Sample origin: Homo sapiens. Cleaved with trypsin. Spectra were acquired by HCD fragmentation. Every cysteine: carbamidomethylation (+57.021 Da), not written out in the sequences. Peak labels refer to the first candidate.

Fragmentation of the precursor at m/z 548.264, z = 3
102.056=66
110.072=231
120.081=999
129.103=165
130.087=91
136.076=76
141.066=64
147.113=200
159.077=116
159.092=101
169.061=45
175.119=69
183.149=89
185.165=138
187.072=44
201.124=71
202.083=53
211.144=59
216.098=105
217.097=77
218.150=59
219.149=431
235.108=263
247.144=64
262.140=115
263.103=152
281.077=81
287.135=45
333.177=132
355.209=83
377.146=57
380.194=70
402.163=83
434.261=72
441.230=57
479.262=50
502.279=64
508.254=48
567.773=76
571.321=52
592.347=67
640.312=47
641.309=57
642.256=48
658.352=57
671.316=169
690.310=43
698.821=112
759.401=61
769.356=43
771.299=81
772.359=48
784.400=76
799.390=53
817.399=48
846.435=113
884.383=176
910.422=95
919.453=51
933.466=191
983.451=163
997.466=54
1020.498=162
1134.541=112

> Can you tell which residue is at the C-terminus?
K, that is, lysine.

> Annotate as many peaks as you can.
imm. H	110.072
imm. F	120.081
y1-H2O	129.103
y1-NH3	130.087
y1	147.113
internal SL	201.124
internal NS	202.083
a2	219.149
internal FN[+0.9840]-CO	235.108
b2	247.144
internal FN[+0.9840]	263.103
internal N[+0.9840]FN	377.146
y4	434.261
y11(2+)	567.773
y5	571.321
y12(2+)	641.309
y6	658.352
y13-NH3(2+)	690.310
y13(2+)	698.821
y7	759.401
y14(2+)	772.359
y8	846.435
b8	884.383
y9	933.466
y10	1020.498
y11	1134.541

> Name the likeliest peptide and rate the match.
VFN[+0.9840]FNSSSTSHSSLK, probability 98%

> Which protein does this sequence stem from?
Beta/gamma crystallin domain-containing protein 1 (CRYBG1, Q9Y4K1), residues 1311 to 1325.

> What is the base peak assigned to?
m/z 120.081 is imm. F: the immonium ion of phenylalanine.

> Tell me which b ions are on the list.
b2 and b8.

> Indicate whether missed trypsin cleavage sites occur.
None present.